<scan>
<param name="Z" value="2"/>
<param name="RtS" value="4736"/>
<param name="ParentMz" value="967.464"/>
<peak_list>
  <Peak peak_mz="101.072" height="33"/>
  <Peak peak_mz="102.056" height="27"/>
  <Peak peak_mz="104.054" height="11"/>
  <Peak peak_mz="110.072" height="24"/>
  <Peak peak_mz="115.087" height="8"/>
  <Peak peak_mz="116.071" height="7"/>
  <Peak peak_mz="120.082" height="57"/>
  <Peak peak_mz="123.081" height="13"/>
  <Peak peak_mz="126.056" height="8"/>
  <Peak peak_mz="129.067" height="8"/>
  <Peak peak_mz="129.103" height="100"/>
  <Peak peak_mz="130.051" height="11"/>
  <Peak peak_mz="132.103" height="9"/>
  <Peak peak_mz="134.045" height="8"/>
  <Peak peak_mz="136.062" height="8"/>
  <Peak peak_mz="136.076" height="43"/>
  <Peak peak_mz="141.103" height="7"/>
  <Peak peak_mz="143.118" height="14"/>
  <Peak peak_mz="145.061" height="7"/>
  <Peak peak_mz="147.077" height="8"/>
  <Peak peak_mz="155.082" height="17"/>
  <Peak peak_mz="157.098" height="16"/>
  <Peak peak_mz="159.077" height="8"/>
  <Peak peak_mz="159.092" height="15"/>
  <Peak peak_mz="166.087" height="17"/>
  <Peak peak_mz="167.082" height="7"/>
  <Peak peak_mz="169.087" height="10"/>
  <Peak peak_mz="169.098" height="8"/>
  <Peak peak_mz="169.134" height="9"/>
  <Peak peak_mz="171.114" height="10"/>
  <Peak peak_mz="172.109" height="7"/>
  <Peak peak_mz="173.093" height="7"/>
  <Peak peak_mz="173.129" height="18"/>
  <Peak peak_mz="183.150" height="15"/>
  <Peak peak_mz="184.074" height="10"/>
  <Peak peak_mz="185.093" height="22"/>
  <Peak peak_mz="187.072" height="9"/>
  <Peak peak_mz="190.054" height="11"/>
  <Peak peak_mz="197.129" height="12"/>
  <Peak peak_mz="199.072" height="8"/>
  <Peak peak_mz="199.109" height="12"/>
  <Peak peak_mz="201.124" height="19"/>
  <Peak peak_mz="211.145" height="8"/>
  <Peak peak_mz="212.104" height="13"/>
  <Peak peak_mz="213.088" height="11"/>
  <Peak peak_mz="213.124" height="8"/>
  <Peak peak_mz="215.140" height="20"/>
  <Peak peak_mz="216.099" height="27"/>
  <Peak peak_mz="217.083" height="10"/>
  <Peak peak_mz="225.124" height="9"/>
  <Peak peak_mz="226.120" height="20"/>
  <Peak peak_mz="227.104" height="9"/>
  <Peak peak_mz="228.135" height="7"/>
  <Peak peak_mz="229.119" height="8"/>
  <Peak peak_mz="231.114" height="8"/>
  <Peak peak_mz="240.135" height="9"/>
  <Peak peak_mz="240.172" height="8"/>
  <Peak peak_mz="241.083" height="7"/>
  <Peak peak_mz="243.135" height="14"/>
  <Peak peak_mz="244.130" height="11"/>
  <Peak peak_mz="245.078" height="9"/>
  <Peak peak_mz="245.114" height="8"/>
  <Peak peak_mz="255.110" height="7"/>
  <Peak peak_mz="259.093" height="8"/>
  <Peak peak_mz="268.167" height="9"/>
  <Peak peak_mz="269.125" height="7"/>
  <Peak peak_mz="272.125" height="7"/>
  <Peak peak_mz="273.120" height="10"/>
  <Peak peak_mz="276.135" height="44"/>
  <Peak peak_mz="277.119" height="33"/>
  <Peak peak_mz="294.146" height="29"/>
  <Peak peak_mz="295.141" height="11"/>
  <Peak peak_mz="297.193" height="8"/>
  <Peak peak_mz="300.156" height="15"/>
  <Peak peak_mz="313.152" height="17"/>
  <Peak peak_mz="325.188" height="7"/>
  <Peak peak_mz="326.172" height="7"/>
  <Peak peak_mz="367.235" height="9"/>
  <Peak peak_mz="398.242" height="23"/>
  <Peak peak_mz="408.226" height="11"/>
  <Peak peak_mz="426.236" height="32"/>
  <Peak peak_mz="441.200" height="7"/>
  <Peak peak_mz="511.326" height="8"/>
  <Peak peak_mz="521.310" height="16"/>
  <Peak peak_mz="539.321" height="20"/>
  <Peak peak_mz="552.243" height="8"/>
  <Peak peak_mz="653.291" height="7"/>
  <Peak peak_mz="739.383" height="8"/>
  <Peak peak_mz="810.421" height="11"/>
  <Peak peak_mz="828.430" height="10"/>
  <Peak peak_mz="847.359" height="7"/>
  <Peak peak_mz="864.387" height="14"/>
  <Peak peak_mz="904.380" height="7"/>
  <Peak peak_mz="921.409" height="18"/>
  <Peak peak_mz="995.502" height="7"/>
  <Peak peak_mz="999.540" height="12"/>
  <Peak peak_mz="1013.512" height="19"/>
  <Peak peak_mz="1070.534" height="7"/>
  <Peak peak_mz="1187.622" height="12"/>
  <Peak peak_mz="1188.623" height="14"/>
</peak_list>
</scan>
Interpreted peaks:
101.072  imm(Q)
104.054  imm(M)
120.082  imm(F)
159.077  b2
166.087  y1
212.104  internal GPG
226.120  internal AGP
228.135  a3
255.110  internal TNG-H2O
268.167  internal PGI
269.125  internal GPN
273.120  internal TNG
276.135  y2-H2O
277.119  y2-NH3
294.146  y2
295.141  b4-H2O
313.152  b4
325.188  internal GPGI
398.242  a5
408.226  b5-H2O
426.236  b5
511.326  a6
521.310  b6-H2O
539.321  b6
552.243  y5
653.291  y6
739.383  b8-H2O
810.421  b9-H2O
828.430  b9
847.359  y8-NH3
864.387  y8
904.380  y9-NH3
921.409  y9
995.502  b11-H2O
1013.512  b11
1070.534  b12
Ranking:
1. TGPGILSMANAGPNTNGSQF [0.99]
Modifications: none; Chemical formula: C81H128N24O29S; Matched intensity: 41%; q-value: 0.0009; Protein match: Peptidyl-prolyl cis-trans isomerase A (Ppia, P17742); Position in protein: 93-112; Organism: Mus musculus; Neutral mass: 1932.913 Da; Residues whose order the peaks leave open: T1-G2, P3-G4, S7-A9, N10-A11, P13-N14, N16-S18

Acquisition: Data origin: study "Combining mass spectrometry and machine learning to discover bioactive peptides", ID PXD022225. The specimen is from Mus musculus. Experimental condition: material: brain; strain: C57BL/KS; genotype: Lepr db/+; health: lean control; time: age 15 weeks. The peptides went into the measurement without being digested by a protease. Frag. method: HCD.